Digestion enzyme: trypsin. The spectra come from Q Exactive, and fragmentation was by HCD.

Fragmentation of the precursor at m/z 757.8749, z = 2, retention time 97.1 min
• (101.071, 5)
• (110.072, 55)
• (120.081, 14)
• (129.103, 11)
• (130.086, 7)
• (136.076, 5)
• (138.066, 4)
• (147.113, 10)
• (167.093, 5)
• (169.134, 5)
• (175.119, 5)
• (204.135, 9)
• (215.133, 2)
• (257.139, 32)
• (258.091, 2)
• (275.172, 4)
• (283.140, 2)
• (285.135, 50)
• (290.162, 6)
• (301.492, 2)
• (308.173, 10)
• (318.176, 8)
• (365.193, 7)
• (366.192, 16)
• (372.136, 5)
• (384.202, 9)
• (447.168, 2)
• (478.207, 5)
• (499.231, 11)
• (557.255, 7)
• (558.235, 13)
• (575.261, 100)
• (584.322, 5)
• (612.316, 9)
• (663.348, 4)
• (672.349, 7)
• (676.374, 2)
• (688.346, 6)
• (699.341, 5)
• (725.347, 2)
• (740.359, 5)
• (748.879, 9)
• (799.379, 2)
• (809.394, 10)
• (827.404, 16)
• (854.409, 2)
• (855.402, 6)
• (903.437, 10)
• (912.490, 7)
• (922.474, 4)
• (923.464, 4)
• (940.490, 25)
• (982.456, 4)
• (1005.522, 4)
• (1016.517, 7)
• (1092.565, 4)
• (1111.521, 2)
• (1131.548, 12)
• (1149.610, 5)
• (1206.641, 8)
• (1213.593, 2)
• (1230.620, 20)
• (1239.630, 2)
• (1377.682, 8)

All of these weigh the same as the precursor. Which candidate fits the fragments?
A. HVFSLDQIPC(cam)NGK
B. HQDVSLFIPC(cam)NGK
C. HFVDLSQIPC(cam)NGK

Choice C, HFVDLSQIPC(cam)NGK.

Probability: 0.99
Peaks accounted for:
y1: 147.113
y2: 204.135
y3: 318.176
y4: 478.207
y5: 575.261
y6: 688.346
y8: 903.437
y9: 1016.517
y10: 1131.548
y11: 1230.620
y12: 1377.682
b2: 285.135
b3: 384.202
b4: 499.231
b5: 612.316
b6: 699.341
b7: 827.404
b8: 940.490
y1-18: 129.103
y1-17: 130.086
y5-17: 558.235
y7-17: 799.379
y11-17: 1213.593
b3-18: 366.192
b7-18: 809.394
b8-18: 922.474
b8-17: 923.464
a2: 257.139
a5: 584.322
a8: 912.490
prec-18(2+): 748.879
int(PC(cam)): 258.091
int(PC(cam)N): 372.136
imm(Q): 101.071
imm(H): 110.072
imm(F): 120.081